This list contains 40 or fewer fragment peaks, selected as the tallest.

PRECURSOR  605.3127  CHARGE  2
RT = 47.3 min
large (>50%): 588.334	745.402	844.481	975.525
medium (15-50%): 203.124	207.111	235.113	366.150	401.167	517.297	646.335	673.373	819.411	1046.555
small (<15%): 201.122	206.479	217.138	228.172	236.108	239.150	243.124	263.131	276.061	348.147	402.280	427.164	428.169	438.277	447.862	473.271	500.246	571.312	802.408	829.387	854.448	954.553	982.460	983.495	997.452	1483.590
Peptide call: YAMVVEDGVVK, 0.99
Precursor mass error: -0.2 ppm
Matched intensity: 50%
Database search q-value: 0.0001
Precursor neutral mass: 1208.611 Da
Residues whose order the peaks leave open: D7-K11
Ion assignments: 745.402 is y_7 | 975.525 is y_9 | 844.481 is y_8 | 1046.555 is y_10 | 207.111 is a_2 | 646.335 is y_6 | 366.150 is b_3 | 517.297 is y_5 | 401.167 is internal-VEDG | 228.172 is y_2-H2O

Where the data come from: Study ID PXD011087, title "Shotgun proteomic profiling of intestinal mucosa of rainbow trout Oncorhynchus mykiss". organism=Oncorhynchus mykiss. Sample details: material: posterior intestinal mucosa; treatment: mock exposure (sterile tryptic soya broth); time: 3 days post exposure; extract: FASP tryptic digest. The sample was digested using trypsin. The measurements were made on TripleTOF 5600.